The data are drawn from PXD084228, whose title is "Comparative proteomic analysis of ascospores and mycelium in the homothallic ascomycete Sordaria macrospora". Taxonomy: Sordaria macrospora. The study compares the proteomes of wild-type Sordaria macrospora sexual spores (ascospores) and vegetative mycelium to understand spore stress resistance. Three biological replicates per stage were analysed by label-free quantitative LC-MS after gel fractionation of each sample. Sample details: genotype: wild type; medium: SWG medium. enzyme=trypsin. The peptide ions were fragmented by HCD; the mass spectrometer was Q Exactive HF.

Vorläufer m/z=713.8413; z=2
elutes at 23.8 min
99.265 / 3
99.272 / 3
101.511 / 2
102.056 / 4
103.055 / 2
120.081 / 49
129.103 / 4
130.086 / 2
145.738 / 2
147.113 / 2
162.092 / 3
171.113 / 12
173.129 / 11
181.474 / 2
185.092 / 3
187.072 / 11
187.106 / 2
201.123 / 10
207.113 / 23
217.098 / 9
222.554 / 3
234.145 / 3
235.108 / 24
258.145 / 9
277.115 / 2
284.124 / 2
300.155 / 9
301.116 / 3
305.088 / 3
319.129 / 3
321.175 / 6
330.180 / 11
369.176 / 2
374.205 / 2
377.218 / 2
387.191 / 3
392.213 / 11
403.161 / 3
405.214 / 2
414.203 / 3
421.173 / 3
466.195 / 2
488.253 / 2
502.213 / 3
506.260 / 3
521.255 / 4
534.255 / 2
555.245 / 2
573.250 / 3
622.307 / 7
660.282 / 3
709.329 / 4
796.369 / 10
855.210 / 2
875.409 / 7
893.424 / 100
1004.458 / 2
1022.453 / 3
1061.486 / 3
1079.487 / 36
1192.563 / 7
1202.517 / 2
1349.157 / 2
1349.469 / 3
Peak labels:
147.113  y1 +K
234.145  y2 +S
321.175  y3 +S
392.213  y4 +A
521.255  y5 +E
622.307  y6 +T
709.329  y7 +S
796.369  y8 +S
893.424  y9 +P
1022.453  y10 +E
1079.487  y11 +G
1192.563  y12 +I
235.108  b2 +FS
405.214  b4 +IG
534.255  b5 +E
129.103  y1-H2O
130.086  y1-NH3
374.205  y4-H2O
875.409  y9-H2O
1004.458  y10-H2O
1061.486  y11-H2O
217.098  b2-H2O
330.180  b3-H2O
207.113  a2
377.218  a4
506.260  a5
171.113  internal IG
173.129  internal SI-CO
185.092  internal PS
187.072  internal GE
201.123  internal SI
258.145  internal SIG
284.124  internal GEP
300.155  internal IGE
502.213  internal PSSTE
573.250  internal PSSTEA
102.056  Imm-E
120.081  Imm-F
Best candidate: FSIGEPSSTEASSK (prob. 0.99)
Mods: none
Monoisotopic mass: 1425.6624 Da
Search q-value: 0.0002
Protein: Aminotransferase class I/classII large domain-containing protein (SMACR_07234, A0A8S8ZL35)
Location: 34-47
Neutral mass: 1425.668 Da